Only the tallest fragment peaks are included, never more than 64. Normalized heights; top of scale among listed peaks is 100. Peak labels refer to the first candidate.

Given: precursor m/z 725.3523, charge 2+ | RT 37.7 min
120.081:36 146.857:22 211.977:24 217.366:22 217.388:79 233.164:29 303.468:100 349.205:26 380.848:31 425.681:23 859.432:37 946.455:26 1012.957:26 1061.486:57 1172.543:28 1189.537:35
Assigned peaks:
y7	859.432
y8 +S	946.455
y9 +D	1061.486
y10 +Q	1189.537
a2	233.164
Imm-F	120.081
Ranked matches:
#1 FLQDSAELNEQR	0.90
Formula: C61H96N18O23
Theoretical neutral mass: 1448.6896 Da
Bond coverage: 4 of 11
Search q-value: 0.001
Source protein: Conserved oligomeric Golgi complex subunit 8 (Cog8, Q9VKH0)
Protein positions: 115-126
Taxon: Drosophila melanogaster

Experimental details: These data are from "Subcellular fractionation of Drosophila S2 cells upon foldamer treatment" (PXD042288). The origin of the sample is Drosophila melanogaster. Recorded for this sample: material: cultured cells; medium: Schneider's Drosophila medium; time: 48 h. Cleavage enzyme: trypsin. Fragmentation: HCD; instrument: Q Exactive HF.